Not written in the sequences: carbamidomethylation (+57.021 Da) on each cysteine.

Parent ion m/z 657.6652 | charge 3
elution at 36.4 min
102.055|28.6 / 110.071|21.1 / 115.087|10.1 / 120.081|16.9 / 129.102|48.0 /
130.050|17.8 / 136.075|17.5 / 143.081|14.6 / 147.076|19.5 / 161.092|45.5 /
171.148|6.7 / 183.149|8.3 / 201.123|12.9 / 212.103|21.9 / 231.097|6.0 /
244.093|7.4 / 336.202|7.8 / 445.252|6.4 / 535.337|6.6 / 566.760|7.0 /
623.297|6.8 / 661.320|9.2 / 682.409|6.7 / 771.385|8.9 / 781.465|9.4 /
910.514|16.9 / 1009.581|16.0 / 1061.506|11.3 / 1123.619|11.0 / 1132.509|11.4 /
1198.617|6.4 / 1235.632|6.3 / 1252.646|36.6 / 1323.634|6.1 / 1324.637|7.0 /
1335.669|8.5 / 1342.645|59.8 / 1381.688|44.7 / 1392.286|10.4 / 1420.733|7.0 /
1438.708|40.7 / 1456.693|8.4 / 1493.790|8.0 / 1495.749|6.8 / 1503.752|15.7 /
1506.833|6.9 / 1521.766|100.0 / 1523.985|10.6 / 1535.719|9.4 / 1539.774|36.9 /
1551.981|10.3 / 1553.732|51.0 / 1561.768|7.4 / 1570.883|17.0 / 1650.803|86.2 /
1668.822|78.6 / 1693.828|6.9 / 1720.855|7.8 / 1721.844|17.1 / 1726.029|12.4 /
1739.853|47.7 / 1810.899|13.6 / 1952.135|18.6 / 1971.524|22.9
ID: VVHKAFVEVNEEGTEAAAA - 99%
Modifications: none; Molecular formula: C86H135N23O30; Monoisotopic mass: 1969.9745 Da; Intensity explained: 58%; Bonds covered: 14 of 18; Order not shown by the fragments: V1-H3, K4-A5
Fragment matches:
102.055|28.6 (imm(E)) / 110.071|21.1 (imm(H)) / 115.087|10.1 (unknown) / 120.081|16.9 (imm(F)) / 129.102|48.0 (unknown) /
130.050|17.8 (unknown) / 136.075|17.5 (unknown) / 143.081|14.6 (y2-H2O) / 147.076|19.5 (unknown) / 161.092|45.5 (y2) /
171.148|6.7 (a2) / 183.149|8.3 (unknown) / 201.123|12.9 (unknown) / 212.103|21.9 (unknown) / 231.097|6.0 (TE internal) /
244.093|7.4 (NE internal) / 336.202|7.8 (b3) / 445.252|6.4 (unknown) / 535.337|6.6 (b5) / 566.760|7.0 (unknown) /
623.297|6.8 (unknown) / 661.320|9.2 (unknown) / 682.409|6.7 (b6) / 771.385|8.9 (unknown) / 781.465|9.4 (b7) /
910.514|16.9 (b8) / 1009.581|16.0 (b9) / 1061.506|11.3 (unknown) / 1123.619|11.0 (b10) / 1132.509|11.4 (unknown) /
1198.617|6.4 (unknown) / 1235.632|6.3 (b11-NH3) / 1252.646|36.6 (b11) / 1323.634|6.1 (unknown) / 1324.637|7.0 (unknown) /
1335.669|8.5 (unknown) / 1342.645|59.8 (unknown) / 1381.688|44.7 (b12) / 1392.286|10.4 (unknown) / 1420.733|7.0 (b13-H2O) /
1438.708|40.7 (b13) / 1456.693|8.4 (unknown) / 1493.790|8.0 (unknown) / 1495.749|6.8 (unknown) / 1503.752|15.7 (unknown) /
1506.833|6.9 (unknown) / 1521.766|100.0 (b14-H2O) / 1523.985|10.6 (unknown) / 1535.719|9.4 (unknown) / 1539.774|36.9 (b14) /
1551.981|10.3 (unknown) / 1553.732|51.0 (unknown) / 1561.768|7.4 (unknown) / 1570.883|17.0 (unknown) / 1650.803|86.2 (b15-H2O) /
1668.822|78.6 (b15) / 1693.828|6.9 (unknown) / 1720.855|7.8 (unknown) / 1721.844|17.1 (b16-H2O) / 1726.029|12.4 (unknown) /
1739.853|47.7 (b16) / 1810.899|13.6 (b17) / 1952.135|18.6 (unknown) / 1971.524|22.9 (unknown)

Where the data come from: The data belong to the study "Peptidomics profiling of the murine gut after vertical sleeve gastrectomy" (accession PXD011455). Sample origin: Mus musculus. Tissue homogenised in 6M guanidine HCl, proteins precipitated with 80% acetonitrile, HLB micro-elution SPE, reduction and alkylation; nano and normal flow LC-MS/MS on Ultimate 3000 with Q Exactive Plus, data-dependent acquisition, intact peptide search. The peptides were not produced by a protease digestion step.